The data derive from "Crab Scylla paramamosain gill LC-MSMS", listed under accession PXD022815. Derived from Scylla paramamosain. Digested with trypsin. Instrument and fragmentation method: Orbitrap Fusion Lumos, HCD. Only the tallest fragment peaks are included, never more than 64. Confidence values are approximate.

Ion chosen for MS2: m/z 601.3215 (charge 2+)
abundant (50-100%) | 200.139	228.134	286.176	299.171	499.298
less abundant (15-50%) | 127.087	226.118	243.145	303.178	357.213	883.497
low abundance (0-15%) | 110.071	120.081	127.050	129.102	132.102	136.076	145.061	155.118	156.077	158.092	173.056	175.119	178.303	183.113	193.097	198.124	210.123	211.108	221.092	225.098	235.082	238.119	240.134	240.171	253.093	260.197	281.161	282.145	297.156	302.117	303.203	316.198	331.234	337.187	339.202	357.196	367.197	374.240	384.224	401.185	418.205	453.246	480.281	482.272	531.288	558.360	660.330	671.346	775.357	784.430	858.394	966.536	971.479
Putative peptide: K[Carbamyl]M[Oxidation]VIGDPLNR [0.85]
Modified residues: carbamylation on K1 and oxidation on M2
Intensity explained: 17%
Bonds covered: 5 of 9
Protein match: formyltetrahydrofolate dehydrogenase (O3P69_018098, A0AAW0THQ8)
Protein positions: 784-793
Residues the ladder does not order: K1-M2, G5-D6, P7-N9
Labelled peaks:
y1-NH3	158.092
y1	175.119
b2-NH3	302.117
b3-NH3	401.185
y4-NH3	482.272
y4	499.298
y6	671.346
y7	784.430
y8	883.497
y9-CH4SO	966.536